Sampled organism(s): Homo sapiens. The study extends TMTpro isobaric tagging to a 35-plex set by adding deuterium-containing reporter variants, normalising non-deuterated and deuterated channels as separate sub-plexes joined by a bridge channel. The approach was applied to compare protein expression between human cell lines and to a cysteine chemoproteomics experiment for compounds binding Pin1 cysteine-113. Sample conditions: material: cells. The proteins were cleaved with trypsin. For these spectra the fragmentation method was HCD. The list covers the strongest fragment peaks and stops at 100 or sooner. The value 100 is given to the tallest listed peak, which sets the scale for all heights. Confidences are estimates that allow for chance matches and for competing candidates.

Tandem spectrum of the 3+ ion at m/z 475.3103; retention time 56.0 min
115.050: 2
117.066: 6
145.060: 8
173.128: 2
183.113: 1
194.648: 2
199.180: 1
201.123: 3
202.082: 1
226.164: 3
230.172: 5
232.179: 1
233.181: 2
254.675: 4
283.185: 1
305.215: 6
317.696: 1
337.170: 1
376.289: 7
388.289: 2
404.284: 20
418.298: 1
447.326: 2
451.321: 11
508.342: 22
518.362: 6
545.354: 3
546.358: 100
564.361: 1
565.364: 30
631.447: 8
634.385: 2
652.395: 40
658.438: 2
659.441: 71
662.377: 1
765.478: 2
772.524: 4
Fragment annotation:
- y1, 451.321
- y1²⁺, 226.164
- y2, 508.342
- y2²⁺, 254.675
- y3, 565.364
- y3²⁺, 283.185
- y4, 652.395
- y5, 765.478
- b1, 404.284
- b3, 546.358
- b4, 659.441
- b5, 772.524
- y4-H2O, 634.385
- y4-H2O²⁺, 317.696
- a1, 376.289
- a2, 447.326
- a3, 518.362
- a4, 631.447
- internal-GG, 115.050
- internal-SG-CO, 117.066
- internal-SG, 145.060
- internal-IS-CO, 173.128
- internal-IS-H2O, 183.113
- internal-IS, 201.123
- internal-SGG, 202.082
- cleaved tag, 305.215
Best hit: (tmtpro)-VAALISGGK(tmtpro)
Conf.: high, 99%
PTMs: a TMTpro tag on the N-terminus and a TMTpro tag on K9
Chemical formula: C52[13C]14H116N12[15N]4O17
Monoisotopic mass: 1422.9055 Da
Mass error: +2.5 ppm
Matched intensity: 94%
Bonds covered: 7 of 8
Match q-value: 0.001
Protein match: Diphthine--ammonia ligase (DPH6, Q7L8W6)
Species: Homo sapiens
Stretches of unproven order: none